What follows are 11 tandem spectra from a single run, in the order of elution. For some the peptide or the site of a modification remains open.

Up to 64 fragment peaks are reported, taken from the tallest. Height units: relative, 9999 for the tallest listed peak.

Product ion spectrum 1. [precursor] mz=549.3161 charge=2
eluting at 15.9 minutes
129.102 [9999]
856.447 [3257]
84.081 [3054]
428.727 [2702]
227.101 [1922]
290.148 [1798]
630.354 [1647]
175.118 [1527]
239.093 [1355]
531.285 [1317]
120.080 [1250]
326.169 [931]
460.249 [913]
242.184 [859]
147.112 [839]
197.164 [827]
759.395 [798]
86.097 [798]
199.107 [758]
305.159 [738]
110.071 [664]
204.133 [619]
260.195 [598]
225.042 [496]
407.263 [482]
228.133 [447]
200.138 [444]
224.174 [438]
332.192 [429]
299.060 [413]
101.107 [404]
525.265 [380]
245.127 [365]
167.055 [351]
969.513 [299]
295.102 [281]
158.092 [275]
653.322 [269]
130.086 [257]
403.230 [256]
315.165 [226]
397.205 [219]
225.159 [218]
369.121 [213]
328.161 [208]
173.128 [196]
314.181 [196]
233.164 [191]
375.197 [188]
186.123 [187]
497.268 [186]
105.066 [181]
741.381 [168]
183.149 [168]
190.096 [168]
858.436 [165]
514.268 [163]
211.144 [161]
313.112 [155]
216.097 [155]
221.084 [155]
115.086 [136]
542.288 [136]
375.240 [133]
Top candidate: KLPEVAGAQGK - confident
Intensity explained: 64%
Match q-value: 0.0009
Protein match: Uncharacterized protein (NITMOv2_4475, A0A0K2GIZ3)
Precursor neutral mass: 1096.618 Da
Fragment annotation: 84.081 -> imm(K-17), 86.097 -> imm(L/I), 101.107 -> a1, 129.102 -> y1-18, 130.086 -> y1-17, 147.112 -> y1, 186.123 -> y2-18, 204.133 -> y2, 224.174 -> b2-18, 225.159 -> b2-17, 228.133 -> VAG internal, 242.184 -> b2, 314.181 -> y3-18, 315.165 -> y3-17, 326.169 -> PEV internal, 328.161 -> AGAQ internal, 332.192 -> y3, 397.205 -> PEVA internal, 403.230 -> y4, 428.727 -> y9(2+), 460.249 -> y5, 525.265 -> PEVAGA internal, 531.285 -> y6, 630.354 -> y7, 741.381 -> y8-18, 759.395 -> y8, 856.447 -> y9

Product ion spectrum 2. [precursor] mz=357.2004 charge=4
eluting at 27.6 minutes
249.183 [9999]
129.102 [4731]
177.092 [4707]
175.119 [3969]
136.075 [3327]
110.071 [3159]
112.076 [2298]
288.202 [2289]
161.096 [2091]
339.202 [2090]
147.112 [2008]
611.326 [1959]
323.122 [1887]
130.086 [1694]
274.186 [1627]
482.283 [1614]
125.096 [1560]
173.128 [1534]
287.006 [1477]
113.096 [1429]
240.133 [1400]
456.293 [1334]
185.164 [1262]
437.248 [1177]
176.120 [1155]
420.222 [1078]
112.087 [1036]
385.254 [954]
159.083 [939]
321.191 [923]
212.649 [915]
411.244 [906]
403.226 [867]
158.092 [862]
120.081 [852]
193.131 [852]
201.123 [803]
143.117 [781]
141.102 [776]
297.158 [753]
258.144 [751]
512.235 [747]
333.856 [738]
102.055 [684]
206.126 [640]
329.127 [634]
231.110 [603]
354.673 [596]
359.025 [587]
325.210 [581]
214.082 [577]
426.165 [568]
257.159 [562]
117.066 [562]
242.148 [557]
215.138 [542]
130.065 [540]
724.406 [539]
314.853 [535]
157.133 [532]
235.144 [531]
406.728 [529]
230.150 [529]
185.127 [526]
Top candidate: EKVIGSSLEAHVR as its M+1 isotope - confident
Intensity explained: 27%
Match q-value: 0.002
Protein match: Isoleucine--tRNA ligase (ileS, A0A0K2G8W7)
Precursor neutral mass: 1424.772 Da (M+1 peak)
Fragment annotation: 102.055 -> a1, 110.071 -> imm(H), 112.087 -> imm(R-17), 158.092 -> y1-17, 175.119 -> y1, 176.120 -> y1 M+1, 206.126 -> y3(2+), 230.150 -> a2, 240.133 -> b2-18, 257.159 -> y2-17, 258.144 -> b2, 274.186 -> y2, 297.158 -> y5-18(2+), 339.202 -> b3-18, 411.244 -> y3, 482.283 -> y4, 611.326 -> y5, 724.406 -> y6

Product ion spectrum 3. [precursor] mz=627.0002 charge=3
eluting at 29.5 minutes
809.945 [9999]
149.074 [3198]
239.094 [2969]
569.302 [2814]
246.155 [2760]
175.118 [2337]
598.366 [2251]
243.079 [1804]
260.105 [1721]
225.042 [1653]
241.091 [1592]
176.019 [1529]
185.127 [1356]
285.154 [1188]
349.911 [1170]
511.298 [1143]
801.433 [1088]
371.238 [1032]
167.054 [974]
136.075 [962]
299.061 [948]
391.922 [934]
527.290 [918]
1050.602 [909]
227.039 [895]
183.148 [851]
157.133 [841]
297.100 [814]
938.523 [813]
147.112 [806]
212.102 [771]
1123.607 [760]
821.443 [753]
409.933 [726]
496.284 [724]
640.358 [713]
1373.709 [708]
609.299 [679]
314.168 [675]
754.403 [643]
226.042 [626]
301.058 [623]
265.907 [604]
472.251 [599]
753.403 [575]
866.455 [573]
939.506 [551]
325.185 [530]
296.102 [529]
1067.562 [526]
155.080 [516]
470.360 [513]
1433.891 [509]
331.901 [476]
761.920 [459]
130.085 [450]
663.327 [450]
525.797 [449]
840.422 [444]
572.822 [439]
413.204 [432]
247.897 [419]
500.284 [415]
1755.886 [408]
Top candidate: MQPIERPVETKPPEAR as its M+1 isotope - probable
Intensity explained: 37%
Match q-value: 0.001
Protein match: Magnesium transporter MgtE (mgtE, A0A0K2GGS2)
Precursor neutral mass: 1877.979 Da (M+1 peak)
Fragment annotation: 175.118 -> y1, 243.079 -> b2-17, 246.155 -> y2, 260.105 -> b2, 285.154 -> y5(2+), 472.251 -> y4, 496.284 -> PIER internal, 569.302 -> y5, 640.358 -> y11(2+), 801.433 -> y14-17(2+), 809.945 -> y14(2+), 1123.607 -> y10

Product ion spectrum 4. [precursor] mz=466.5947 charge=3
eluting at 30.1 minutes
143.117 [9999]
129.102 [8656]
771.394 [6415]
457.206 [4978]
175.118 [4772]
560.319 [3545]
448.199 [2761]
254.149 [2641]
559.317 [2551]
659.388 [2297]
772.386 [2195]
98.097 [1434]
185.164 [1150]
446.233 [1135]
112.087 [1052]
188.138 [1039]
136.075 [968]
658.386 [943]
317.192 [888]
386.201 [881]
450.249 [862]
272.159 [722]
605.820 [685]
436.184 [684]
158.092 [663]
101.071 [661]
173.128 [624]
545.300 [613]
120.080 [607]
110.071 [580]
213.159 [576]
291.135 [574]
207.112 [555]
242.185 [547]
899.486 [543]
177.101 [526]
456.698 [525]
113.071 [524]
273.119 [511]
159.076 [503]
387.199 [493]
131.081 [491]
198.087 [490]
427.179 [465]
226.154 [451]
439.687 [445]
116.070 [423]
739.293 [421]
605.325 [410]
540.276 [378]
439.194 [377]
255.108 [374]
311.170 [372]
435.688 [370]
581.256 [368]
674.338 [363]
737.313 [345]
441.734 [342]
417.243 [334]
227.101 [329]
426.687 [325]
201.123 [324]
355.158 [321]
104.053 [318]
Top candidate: [Carbamidomethyl]-IQSLKPEQIER - likely
Precursor neutral mass: 1396.762 Da
Fragment annotation: 101.071 -> imm(Q), 112.087 -> imm(R-17), 143.117 -> a1, 158.092 -> y1-17, 175.118 -> y1, 355.158 -> PEQ internal, 386.201 -> b3, 417.243 -> y3, 441.734 -> y7-17(2+), 450.249 -> y7(2+), 545.300 -> y4, 605.325 -> y10-18(2+), 605.820 -> y10-17(2+), 674.338 -> y5, 771.394 -> y6, 899.486 -> y7

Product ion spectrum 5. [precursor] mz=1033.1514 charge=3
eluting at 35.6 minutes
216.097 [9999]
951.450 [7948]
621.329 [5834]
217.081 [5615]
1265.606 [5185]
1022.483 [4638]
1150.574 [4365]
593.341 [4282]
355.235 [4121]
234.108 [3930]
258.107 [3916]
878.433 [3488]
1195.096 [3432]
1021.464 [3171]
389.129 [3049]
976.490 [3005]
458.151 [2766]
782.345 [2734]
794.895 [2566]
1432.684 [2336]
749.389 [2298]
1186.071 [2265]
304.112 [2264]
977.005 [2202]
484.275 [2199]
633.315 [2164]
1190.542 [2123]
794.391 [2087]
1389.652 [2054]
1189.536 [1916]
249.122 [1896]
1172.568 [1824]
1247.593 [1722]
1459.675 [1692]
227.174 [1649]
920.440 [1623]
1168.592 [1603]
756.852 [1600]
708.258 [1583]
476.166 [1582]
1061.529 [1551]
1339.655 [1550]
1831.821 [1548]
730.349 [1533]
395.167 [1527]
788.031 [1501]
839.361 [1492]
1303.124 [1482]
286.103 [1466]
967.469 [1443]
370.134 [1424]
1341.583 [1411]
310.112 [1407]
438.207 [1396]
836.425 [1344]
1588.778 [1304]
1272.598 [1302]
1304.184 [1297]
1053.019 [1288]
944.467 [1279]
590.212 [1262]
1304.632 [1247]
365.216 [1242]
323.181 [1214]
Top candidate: LIQEHGASDAKN[Deamidated]GHKPAPVSTTFTDGDSQS as its M+1 isotope - probable
Intensity explained: 70%
Protein match: Uncharacterized protein (NITMOv2_4574, A0A0K2GK18)
Precursor neutral mass: 3096.432 Da (M+1 peak)
Fragment annotation: 216.097 -> y2-18, 217.081 -> y2-17, 227.174 -> b2, 234.108 -> y2, 249.122 -> TF internal, 258.107 -> QE internal, 304.112 -> y3-17, 310.112 -> N[Deamidated]GH internal, 323.181 -> GHK internal, 355.235 -> b3, 365.216 -> PAPV internal, 389.129 -> TDGD internal, 395.167 -> QEH internal, 438.207 -> KN[Deamidated]GH internal, 476.166 -> y5-17, 484.275 -> b4, 590.212 -> y6-18, 593.341 -> a5, 621.329 -> b5, 633.315 -> b12(2+), 730.349 -> b14(2+), 749.389 -> b7, 794.391 -> b15(2+), 794.895 -> b15(2+) M+1, 836.425 -> b8, 878.433 -> b17(2+), 951.450 -> b9, 976.490 -> b19(2+), 1022.483 -> b10, 1061.529 -> b21-18(2+), 1150.574 -> b11, 1186.071 -> b23-17(2+), 1247.593 -> b12-18, 1265.606 -> b12, 1304.632 -> b13-18, 1341.583 -> y13, 1459.675 -> b14, 1831.821 -> y18

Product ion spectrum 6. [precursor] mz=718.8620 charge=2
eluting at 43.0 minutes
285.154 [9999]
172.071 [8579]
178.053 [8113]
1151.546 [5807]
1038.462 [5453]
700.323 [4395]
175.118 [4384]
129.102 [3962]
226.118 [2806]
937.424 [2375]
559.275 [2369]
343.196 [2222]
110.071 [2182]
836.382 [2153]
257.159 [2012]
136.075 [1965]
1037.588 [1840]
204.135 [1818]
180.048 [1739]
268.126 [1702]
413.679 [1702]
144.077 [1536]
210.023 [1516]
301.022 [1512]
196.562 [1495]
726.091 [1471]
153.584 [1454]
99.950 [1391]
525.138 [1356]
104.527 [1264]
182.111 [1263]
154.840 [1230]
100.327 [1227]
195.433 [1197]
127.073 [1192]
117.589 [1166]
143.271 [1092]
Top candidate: NGIITTYNPSAER as its M+1 isotope - confident
Intensity explained: 49%
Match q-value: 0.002
Protein match: histidine kinase (NITMOv2_1112, A0A0K2G9B4)
Precursor neutral mass: 1435.709 Da (M+1 peak)
Fragment annotation: 136.075 -> imm(Y), 144.077 -> a2, 172.071 -> b2, 175.118 -> y1, 257.159 -> a3, 268.126 -> b3-17, 285.154 -> b3, 559.275 -> y5, 836.382 -> y7, 937.424 -> y8, 1038.462 -> y9, 1151.546 -> y10

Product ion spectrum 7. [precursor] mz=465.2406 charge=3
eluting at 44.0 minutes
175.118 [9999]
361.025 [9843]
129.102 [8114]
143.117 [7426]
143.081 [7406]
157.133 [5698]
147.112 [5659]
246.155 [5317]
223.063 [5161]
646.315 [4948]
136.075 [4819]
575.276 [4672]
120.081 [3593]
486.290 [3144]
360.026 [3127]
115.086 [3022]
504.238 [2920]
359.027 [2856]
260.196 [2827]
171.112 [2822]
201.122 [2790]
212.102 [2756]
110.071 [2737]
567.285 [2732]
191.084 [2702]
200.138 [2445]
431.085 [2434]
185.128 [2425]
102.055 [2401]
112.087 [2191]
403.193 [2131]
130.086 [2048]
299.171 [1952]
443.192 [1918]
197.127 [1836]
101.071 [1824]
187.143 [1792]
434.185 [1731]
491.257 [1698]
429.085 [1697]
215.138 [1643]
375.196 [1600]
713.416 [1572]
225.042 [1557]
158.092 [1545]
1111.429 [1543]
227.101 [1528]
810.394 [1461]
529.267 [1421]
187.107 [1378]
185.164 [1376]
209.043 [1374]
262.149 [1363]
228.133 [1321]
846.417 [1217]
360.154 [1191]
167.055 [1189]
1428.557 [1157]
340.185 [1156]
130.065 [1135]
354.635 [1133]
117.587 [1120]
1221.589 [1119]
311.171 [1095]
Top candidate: AVQTFTVAAEEAR as its M+1 isotope - confident
Intensity explained: 30%
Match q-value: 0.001
Protein match: NAD-dependent aldehyde dehydrogenase (NITMOv2_4299, A0A0K2GIB6)
Precursor neutral mass: 1392.700 Da (M+1 peak)
Fragment annotation: 101.071 -> imm(Q), 102.055 -> imm(E), 112.087 -> imm(R-17), 120.081 -> imm(F), 143.117 -> a2, 158.092 -> y1-17, 171.112 -> b2, 175.118 -> y1, 246.155 -> y2, 299.171 -> b3, 375.196 -> y3, 504.238 -> y4, 575.276 -> y5, 646.315 -> y6

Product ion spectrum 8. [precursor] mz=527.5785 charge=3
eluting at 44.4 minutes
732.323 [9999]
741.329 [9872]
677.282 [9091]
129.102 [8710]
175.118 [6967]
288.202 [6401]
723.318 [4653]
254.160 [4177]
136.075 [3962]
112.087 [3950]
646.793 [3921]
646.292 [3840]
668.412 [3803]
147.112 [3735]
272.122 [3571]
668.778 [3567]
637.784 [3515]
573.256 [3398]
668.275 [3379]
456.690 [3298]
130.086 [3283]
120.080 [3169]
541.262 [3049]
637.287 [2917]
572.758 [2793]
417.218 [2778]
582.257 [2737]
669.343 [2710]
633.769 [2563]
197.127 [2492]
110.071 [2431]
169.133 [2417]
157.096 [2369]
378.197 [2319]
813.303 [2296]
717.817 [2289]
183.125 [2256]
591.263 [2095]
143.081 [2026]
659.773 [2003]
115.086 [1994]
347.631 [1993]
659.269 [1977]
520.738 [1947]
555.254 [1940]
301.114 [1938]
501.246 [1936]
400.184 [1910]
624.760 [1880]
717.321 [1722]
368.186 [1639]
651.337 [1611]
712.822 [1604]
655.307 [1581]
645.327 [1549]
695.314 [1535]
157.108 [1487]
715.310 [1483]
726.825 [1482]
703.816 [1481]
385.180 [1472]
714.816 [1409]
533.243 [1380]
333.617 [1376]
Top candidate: VGDQVLFDKYSGSK and a calcium ion in place of two protons (+37.947 Da), position not fixed by the fragments - probable
Protein match: Co-chaperonin GroES (groS, A0A0K2GAU8)
Precursor neutral mass: 1579.714 Da
Fragment annotation: 120.080 -> imm(F), 129.102 -> a2, 130.086 -> y1-17, 136.075 -> imm(Y), 147.112 -> y1, 157.096 -> b2, 272.122 -> b3, 301.114 -> GDQ internal, 378.197 -> y4, 400.184 -> b4, 520.738 -> b9(2+), 541.262 -> y5, 646.292 -> y11-18(2+), 646.793 -> y11-17(2+), 651.337 -> y6-18, 655.307 -> y11(2+), 703.816 -> y12-18(2+), 712.822 -> y12(2+), 717.817 -> b13(2+), 732.323 -> y13-18(2+), 741.329 -> y13(2+)

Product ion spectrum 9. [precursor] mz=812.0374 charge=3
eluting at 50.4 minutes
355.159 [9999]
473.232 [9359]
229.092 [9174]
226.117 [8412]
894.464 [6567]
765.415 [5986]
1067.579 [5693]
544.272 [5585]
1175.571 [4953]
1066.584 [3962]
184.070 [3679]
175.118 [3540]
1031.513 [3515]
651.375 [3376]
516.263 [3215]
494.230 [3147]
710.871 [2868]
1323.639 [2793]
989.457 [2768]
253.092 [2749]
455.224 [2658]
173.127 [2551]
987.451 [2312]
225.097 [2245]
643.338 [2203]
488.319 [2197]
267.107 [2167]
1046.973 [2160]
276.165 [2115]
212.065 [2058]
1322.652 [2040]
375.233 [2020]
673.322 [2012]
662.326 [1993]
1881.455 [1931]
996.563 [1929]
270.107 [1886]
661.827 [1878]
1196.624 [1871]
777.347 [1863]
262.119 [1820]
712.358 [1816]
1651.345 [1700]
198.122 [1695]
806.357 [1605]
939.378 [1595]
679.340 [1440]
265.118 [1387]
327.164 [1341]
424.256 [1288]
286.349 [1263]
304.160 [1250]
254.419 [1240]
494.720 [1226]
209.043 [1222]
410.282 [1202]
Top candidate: NNIDHETDATFGSHENYLVTR as its M+1 isotope - confident
Intensity explained: 35%
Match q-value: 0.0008
Protein match: Pup--protein ligase (NITMOv2_0805, A0A0K2G8H4)
Precursor neutral mass: 2433.090 Da (M+1 peak)
Fragment annotation: 175.118 -> y1, 212.065 -> b2-17, 229.092 -> b2, 276.165 -> y2, 375.233 -> y3, 488.319 -> y4, 516.263 -> y8(2+), 651.375 -> y5, 661.827 -> y11(2+), 662.326 -> y11(2+) M+1, 712.358 -> y12(2+), 765.415 -> y6, 894.464 -> y7, 939.378 -> b8, 1031.513 -> y8, 1175.571 -> y10, 1322.652 -> y11

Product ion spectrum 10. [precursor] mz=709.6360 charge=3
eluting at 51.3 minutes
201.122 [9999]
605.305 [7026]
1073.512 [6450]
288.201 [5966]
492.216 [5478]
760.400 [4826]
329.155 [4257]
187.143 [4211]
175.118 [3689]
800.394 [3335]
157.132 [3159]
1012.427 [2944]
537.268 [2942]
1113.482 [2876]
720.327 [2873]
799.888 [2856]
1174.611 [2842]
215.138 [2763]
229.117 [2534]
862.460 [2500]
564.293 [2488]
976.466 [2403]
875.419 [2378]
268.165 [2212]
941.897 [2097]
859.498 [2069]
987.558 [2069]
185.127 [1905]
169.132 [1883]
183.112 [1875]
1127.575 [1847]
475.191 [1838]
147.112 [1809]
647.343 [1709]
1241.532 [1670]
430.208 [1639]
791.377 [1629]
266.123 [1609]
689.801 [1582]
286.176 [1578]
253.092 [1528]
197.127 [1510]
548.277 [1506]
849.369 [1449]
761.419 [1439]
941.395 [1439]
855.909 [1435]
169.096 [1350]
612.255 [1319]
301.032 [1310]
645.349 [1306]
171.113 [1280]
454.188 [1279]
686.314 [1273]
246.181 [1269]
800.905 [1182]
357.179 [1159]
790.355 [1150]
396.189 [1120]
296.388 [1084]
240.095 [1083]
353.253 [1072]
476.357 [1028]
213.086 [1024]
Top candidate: VEQNYDHQTYEDLYGN[Ammonia-loss]R - likely
Precursor neutral mass: 2125.886 Da
Fragment annotation: 175.118 -> y1, 201.122 -> a2, 229.117 -> b2, 329.155 -> y3, 357.179 -> b3, 454.188 -> b4-17, 475.191 -> y4-17, 492.216 -> y4, 605.305 -> y5, 689.801 -> y11(2+), 720.327 -> y6, 849.369 -> y7, 1012.427 -> y8, 1113.482 -> y9, 1241.532 -> y10

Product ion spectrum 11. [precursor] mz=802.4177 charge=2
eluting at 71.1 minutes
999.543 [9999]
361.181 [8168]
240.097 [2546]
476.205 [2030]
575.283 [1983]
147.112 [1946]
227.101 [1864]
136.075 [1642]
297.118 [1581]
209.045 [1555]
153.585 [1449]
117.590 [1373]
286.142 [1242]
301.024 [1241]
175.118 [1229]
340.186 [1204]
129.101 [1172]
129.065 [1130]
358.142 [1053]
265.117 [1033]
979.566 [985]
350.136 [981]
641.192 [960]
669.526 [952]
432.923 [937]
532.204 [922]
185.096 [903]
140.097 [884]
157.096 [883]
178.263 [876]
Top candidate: VGEYGVPTLIVN[Deamidated]GER - confident
Intensity explained: 54%
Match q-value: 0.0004
Protein match: Glutamate 5-kinase (proB, A0A0K2G8X7)
Precursor neutral mass: 1602.821 Da
Fragment annotation: 129.101 -> a2, 136.075 -> imm(Y), 157.096 -> b2, 175.118 -> y1, 286.142 -> b3, 350.136 -> GEY internal, 361.181 -> y3, 476.205 -> y4, 575.283 -> y5, 999.543 -> y9

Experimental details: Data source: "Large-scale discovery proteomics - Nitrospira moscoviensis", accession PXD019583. In terms of species, the sample is from Nitrospira moscoviensis. The sample: run type: fraction series; strain: M-1; genome: NZ_CP011801.1; material: cells; medium: NOB mineral salts medium with nitrite; setting: membrane bioreactor, steady state; extract: soluble protein fraction, high pH reversed-phase fractionated; fraction: high pH fraction 3. Digest: trypsin. The instrument was Q Exactive.